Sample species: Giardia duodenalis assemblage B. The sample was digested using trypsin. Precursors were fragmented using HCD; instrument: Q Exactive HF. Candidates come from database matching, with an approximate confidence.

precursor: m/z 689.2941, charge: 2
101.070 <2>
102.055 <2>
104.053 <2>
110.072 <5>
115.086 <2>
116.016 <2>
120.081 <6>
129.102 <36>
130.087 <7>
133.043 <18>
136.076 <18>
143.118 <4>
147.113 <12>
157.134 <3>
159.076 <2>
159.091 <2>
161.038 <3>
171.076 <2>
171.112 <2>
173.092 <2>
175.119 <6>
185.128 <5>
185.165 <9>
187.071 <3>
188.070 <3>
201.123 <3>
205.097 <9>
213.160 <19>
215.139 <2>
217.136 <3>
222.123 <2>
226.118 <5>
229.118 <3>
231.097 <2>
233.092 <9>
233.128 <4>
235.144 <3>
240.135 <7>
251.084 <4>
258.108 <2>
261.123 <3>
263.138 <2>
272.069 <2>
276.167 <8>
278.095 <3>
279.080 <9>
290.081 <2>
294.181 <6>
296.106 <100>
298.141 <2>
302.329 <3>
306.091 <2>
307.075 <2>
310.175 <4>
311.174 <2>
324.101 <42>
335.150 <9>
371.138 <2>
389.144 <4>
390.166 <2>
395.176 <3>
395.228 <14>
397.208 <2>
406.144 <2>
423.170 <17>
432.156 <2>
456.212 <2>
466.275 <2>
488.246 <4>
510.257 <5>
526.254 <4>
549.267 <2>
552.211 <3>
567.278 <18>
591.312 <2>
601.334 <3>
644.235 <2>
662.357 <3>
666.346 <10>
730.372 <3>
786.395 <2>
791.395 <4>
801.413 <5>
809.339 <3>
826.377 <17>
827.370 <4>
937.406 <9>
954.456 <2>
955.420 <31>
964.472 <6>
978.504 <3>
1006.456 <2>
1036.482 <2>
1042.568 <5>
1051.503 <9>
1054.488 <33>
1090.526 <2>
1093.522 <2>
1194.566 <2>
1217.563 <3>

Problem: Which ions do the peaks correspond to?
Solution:
mz,ion
147.11,y1 +K
294.18,y2 +F
395.23,y3 +T
510.26,y4 +D
567.28,y5 +G
666.35,y6 +V
826.38,y7 +C[Carbamidomethyl]
955.42,y8 +E
1054.49,y9 +V
324.10,b2 +C[Carbamidomethyl]Y
423.17,b3 +V
552.21,b4 +E
129.10,y1-H2O
130.09,y1-NH3
549.27,y5-H2O
937.41,y8-H2O
1036.48,y9-H2O
306.09,b2-H2O
133.04,a1
296.11,a2
395.18,a3
201.12,VE-CO internal
229.12,VE internal
235.14,YV-CO internal
263.14,YV internal
272.07,EC[Carbamidomethyl]-H2O internal
290.08,EC[Carbamidomethyl] internal
432.16,C[Carbamidomethyl]VGD internal
102.06,immonium E
120.08,immonium F
136.08,immonium Y

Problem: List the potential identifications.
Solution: C[Carbamidomethyl]YVEC[Carbamidomethyl]VGDTFK
Match probability: 99%
Looks chimeric with: LATEYAELPDTR, charge 2, m/z 689.85; its peaks: y1 175.12, b2 185.13, y2 276.17, y4 488.25, y5 601.33, y6 730.37, y7 801.41, y8 964.47, y9 1093.52, y10 1194.57